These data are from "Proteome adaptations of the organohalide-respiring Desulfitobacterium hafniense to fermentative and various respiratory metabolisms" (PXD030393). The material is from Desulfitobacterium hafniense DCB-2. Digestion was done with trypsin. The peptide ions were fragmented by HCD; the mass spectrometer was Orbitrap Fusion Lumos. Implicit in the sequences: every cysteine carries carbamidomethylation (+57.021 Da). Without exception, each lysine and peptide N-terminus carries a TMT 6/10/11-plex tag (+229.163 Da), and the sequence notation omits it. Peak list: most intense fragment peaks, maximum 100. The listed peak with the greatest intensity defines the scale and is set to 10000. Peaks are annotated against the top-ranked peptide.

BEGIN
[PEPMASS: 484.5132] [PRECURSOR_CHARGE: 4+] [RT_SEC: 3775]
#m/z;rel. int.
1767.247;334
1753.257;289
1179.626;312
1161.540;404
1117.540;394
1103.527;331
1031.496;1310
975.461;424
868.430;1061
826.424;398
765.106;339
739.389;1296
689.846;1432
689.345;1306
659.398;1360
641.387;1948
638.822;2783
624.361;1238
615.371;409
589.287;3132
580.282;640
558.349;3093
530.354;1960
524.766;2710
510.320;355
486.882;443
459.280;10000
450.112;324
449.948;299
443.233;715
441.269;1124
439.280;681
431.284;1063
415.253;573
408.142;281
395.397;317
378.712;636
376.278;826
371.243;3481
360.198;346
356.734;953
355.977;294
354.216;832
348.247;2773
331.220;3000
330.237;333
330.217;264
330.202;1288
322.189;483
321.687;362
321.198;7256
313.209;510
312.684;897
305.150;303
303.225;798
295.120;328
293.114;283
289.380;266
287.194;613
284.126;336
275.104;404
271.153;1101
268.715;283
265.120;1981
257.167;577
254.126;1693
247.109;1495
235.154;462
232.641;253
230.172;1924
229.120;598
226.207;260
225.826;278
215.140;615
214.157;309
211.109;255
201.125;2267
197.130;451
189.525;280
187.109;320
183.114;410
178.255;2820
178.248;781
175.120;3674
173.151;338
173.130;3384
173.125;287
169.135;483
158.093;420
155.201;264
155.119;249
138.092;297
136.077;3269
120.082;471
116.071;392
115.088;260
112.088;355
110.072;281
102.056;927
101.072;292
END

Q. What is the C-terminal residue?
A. R (arginine).

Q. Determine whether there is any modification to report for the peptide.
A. Modifications to report: none.

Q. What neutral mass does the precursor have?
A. Using (m/z − 1.00728) × 4, the mass is 1934.024 Da.

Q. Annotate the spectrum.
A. {"175.120": "y1 +R", "371.243": "y3 +PV", "641.387": "y5 +NR", "321.198": "y5^2", "378.712": "y6^2 +D", "443.233": "y7^2 +E", "524.766": "y8^2 +Y", "589.287": "y9^2 +E", "638.822": "y10^2 +V", "689.345": "y11^2 +T", "331.220": "b1 +T", "459.280": "b2 +Q", "558.349": "b3 +V", "659.398": "b4 +T", "1179.626": "b8", "158.093": "y1-NH3", "354.216": "y3-NH3", "510.320": "y4-NH3", "624.361": "y5-NH3", "312.684": "y5-NH3^2", "739.389": "y6-NH3", "868.430": "y7-NH3", "1031.496": "y8-NH3", "580.282": "y9-H2O^2", "441.269": "b2-H2O", "303.225": "a1", "431.284": "a2", "530.354": "a3", "169.135": "int. PV-CO", "173.130": "int. VT-CO", "183.114": "int. VT-H2O", "197.130": "int. PV", "201.125": "int. VT", "211.109": "int. VE-H2O", "229.120": "int. VE", "265.120": "int. EY-CO", "271.153": "int. NR", "275.104": "int. EY-H2O", "293.114": "int. EY", "408.142": "int. YED", "101.072": "imm Q", "102.056": "imm E", "112.088": "imm R-NH3", "136.077": "imm Y", "230.172": "whole tag", "689.846": "y11^2 iso1"}

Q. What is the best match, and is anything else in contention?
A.
#1 TQVTVEYEDNRPVR, 99%

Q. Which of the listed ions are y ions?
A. y1, y3, y5, y6, y7, y8, y9, y10 and y11.

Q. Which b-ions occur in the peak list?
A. b1, b2, b3, b4 and b8.

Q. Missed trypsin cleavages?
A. No site was missed.

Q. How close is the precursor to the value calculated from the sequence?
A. Computed m/z 484.5088, giving +9.1 ppm error.